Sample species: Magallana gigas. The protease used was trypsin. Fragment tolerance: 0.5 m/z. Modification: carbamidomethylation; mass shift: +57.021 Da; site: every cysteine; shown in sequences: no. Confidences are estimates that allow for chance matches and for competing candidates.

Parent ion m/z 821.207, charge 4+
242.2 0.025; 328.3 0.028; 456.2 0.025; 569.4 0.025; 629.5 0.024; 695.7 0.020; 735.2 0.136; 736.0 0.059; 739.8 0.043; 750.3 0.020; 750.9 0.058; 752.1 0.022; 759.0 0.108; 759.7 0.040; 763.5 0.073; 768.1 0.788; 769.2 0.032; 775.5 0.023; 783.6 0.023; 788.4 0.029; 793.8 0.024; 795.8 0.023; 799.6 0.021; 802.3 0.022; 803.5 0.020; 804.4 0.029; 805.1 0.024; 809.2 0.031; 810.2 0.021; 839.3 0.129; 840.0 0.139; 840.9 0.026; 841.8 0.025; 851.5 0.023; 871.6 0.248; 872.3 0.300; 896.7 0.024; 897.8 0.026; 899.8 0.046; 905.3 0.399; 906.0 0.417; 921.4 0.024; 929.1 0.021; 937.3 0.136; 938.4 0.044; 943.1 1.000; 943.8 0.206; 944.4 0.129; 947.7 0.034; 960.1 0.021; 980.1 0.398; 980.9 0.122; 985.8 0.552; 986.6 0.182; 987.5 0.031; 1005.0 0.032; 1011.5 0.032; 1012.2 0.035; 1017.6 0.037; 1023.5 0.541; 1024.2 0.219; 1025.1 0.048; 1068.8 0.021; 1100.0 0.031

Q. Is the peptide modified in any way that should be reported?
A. No modifications to list.

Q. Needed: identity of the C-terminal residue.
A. The residue is lysine (K).

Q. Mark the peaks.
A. y6 = 629.5 | y8 +IE = 871.6 | y14++ = 783.6 | y15++ +I = 840.0 | y16++ +L = 896.7 | y19++ +KDT = 1068.8 | y22+++ +HEI = 839.3 | y24+++ +TP = 905.3 | y25+++ +I = 943.1 | y26+++ +Q = 985.8 | y27+++ +L = 1023.5 | b3 +DVL = 328.3 | b4 +Q = 456.2 | b5 +I = 569.4

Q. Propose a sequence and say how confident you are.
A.
* DVLQITPHEIKDTLIEMAYSLIEAGLIKK: very strong

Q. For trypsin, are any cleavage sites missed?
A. Yes; the enzyme missed 2, after K11 and K28.